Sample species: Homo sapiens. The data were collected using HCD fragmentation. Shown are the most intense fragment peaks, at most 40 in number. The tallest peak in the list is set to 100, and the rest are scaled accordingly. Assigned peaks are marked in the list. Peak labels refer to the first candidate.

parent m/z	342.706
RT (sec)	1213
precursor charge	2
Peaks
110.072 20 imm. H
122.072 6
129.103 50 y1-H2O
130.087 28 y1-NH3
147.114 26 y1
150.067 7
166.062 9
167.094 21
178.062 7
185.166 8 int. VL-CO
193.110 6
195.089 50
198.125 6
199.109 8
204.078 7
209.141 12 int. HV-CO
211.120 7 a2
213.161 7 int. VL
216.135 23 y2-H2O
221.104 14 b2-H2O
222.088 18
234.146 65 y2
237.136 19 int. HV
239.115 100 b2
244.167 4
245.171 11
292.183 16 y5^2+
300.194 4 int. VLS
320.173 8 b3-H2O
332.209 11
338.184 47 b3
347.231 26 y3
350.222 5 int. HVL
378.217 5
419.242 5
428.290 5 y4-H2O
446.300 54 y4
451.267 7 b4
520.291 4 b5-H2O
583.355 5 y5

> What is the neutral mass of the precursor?
Subtract 1.00728 from the m/z and multiply the result by 2: 683.397 Da.

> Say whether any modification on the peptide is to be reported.
None to report.

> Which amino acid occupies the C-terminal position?
The residue is lysine (K).

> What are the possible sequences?
1) THVLSK, 99%

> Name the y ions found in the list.
y1, y2, y3, y4 and y5.

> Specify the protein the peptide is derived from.
Putative uncharacterized protein IGF2BP2-AS1 (IGF2BP2-AS1, Q96M15), residues 65 to 70; number of other genes with the same peptide: 1.

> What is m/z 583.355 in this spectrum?
The peak at m/z 583.355 is y5: the last 5 residues (HVLSK), charge 1+.

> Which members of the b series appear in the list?
b2, b3 and b4.